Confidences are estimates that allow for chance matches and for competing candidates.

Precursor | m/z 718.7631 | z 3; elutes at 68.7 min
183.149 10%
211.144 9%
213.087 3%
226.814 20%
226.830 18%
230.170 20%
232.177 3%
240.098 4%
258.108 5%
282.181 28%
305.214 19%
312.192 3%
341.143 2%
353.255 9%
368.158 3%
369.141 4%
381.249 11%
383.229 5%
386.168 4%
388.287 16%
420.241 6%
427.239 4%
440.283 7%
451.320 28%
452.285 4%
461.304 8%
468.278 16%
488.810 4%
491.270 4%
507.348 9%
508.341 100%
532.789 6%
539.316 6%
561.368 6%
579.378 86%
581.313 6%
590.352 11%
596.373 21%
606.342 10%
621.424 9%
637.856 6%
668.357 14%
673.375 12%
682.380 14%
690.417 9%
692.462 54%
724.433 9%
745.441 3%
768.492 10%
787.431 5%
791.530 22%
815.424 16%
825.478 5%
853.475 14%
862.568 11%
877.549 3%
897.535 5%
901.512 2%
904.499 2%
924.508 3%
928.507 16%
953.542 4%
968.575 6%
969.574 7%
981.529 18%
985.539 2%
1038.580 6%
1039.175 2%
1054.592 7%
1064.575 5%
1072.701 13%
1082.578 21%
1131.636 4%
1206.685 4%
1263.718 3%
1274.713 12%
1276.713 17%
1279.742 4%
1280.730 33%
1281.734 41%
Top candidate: YK(tmtpro)QEQTPLAVIAGK(tmtpro)
Match confidence: near certain
Runners-up: none in contention
Formula: C86[13C]14H166N20[15N]4O27
Calculated monoisotopic mass: 2153.2705 Da
Precursor mass error: -1.4 ppm
Bond coverage: 11 of 13
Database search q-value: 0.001
Neutral mass: 2153.267 Da
Labelled peaks: 508.341 y2 | 579.378 y3 | 692.462 y4 | 282.181 int(PLA) | 451.320 y1 | 791.530 y5 | 1082.578 b6 | 596.373 b2 | 305.214 whole tag | 981.529 b5 | 853.475 b4 | 682.380 b9++ | 1072.701 y8 | 673.375 b9-H2O++ | 1274.713 b8-H2O | 381.249 int(PLAV) | 862.568 y6 | 183.149 int(PL-CO) | 724.433 b3 | 211.144 int(PL) | 1054.592 a6 | 581.313 b7-H2O++ | 637.856 b8-H2O++ | 561.368 y3-H2O | 532.789 b6-H2O++ | 1064.575 b6-H2O | 383.229 int(TPLA) | 258.108 int(QE) | 825.478 a4 | 240.098 int(QE-H2O) | 491.270 b5++ | 427.239 b4++ | 386.168 int(QEQ) | 953.542 a5 | 312.192 int(TPL) | 368.158 int(QEQ-H2O)

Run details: The sample was digested using trypsin. These spectra were measured on Orbitrap Fusion Lumos.